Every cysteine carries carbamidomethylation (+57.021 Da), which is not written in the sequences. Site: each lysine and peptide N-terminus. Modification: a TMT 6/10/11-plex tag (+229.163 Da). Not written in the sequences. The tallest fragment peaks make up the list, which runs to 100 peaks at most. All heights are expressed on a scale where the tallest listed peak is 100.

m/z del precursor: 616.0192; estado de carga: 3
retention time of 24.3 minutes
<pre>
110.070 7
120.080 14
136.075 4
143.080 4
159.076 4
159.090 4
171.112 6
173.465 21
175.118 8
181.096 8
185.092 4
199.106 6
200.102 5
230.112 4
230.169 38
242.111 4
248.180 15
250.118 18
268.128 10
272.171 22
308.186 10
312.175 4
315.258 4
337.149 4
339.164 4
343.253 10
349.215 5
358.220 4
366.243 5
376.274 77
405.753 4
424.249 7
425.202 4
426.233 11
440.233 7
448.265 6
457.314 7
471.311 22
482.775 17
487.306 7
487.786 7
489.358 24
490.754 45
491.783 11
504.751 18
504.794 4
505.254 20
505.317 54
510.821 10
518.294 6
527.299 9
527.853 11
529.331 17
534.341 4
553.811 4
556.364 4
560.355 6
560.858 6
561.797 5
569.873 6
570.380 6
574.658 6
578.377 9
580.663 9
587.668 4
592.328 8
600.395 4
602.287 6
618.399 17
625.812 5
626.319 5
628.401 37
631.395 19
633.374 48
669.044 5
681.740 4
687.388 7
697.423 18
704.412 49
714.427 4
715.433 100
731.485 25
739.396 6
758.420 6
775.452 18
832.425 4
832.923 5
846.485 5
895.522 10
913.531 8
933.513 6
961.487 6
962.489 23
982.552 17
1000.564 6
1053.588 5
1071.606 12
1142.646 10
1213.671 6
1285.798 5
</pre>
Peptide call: LWVSPTSAAAQEK
Certainty: 99%
Modified residues: only the fixed ones
Molecular formula: C78[13C]8H138N18[15N]2O24
Monoisotopic mass: 1845.0402 Da
Share of listed intensity explained: 50%
Cleavages seen: 11 of 12
Taxon: Chaetomium thermophilum
Measured neutral mass: 1845.036 Da
Peak identities:
ion	m/z
y1+ +K	376.27
y2+ +E	505.32
y3+ +Q	633.37
y4+ +A	704.41
y5+ +A	775.45
y6+ +A	846.49
y7+ +S	933.51
b1+ +L	343.25
b2+ +W	529.33
b3+ +V	628.40
b4+ +S	715.43
b6+ +PT	913.53
b7+ +S	1000.56
b8+ +A	1071.61
b9+ +A	1142.65
b10+ +A	1213.67
y2-H2O+	487.31
y3-H2O++	308.19
y4-NH3+	687.39
y5-NH3+	758.42
b4-H2O+	697.42
b6-H2O+	895.52
b7-H2O+	982.55
b8-H2O+	1053.59
a1+	315.26
internal AA	143.08
internal SA	159.08
internal PT-CO	171.11
internal PT-H2O	181.10
internal SP	185.09
internal PT	199.11
internal AQ	200.10
internal SAA	230.11
immonium W	159.09
intact tag	230.17

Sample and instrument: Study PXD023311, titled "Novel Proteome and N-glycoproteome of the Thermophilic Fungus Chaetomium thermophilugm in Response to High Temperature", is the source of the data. The sample material stems from Thermochaetoides thermophila. Sample details: strain: CGMCC 3.17990; material: mycelium; medium: CCM medium; time: 3 days growth; temperature: 30, 50 and 55 °C mixed in one TMT set; fraction: 14. Proteins were cut into peptides with trypsin. Mass spectrometer: Q Exactive Plus. Fragmentation method: HCD.